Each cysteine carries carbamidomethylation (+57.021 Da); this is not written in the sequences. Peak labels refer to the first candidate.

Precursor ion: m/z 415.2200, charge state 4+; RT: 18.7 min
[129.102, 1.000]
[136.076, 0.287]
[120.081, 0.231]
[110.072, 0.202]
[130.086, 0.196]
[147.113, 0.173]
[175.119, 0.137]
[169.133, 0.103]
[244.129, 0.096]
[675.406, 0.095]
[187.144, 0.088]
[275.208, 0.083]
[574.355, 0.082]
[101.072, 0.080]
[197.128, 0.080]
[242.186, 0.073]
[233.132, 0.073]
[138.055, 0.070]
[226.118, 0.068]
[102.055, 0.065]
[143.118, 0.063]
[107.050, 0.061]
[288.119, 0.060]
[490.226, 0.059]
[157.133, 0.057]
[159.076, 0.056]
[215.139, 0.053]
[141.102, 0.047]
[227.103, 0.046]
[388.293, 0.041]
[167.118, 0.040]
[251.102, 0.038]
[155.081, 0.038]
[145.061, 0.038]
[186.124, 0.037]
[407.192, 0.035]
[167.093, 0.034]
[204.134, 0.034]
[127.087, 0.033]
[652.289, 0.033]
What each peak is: immonium E (102.055), y1-H2O (129.102), y1-NH3 (130.086), immonium Y (136.076), y1 (147.113), b2-H2O (226.118), b2-NH3 (227.103), b2 (244.129), y2 (275.208), int. TGE (288.119), y3 (388.293), b3 (407.192), b4-H2O (490.226), y5 (574.355), b6 (652.289), y6 (675.406)
Top candidate: KDYTSGAM(+15.99)LTGELKK, highly likely
Modified residues: oxidation on M8
Calculated mass: 1656.8393 Da
Share of listed intensity explained: 58%
Source protein: Tryptophan--tRNA ligase, cytoplasmic (WARS1, P23381)
Residues: 418-432
Taxon: Homo sapiens
Neutral mass: 1656.851 Da
Residues the ladder does not order: K1-D2, T4-G6, A7-L9, G11-E12

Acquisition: The sample derives from Homo sapiens. Proteome profiling of primary human endothelial cells (HUVEC) and fibroblasts stimulated with interleukin 1-beta, fractionated into secreted, cytoplasmic and nuclear proteins, to define cell type-specific inflammatory signatures. This dataset holds the cytoplasmic fraction of untreated control endothelial cells only. The sample: strain: HUVEC (primary human umbilical vein endothelial cells); material: endothelial cells; extract: cytoplasmic protein fraction; treatment: untreated control; method: Q Exactive, data-dependent acquisition, label-free. Digestion of the proteins employed trypsin. Fragmentation type: HCD.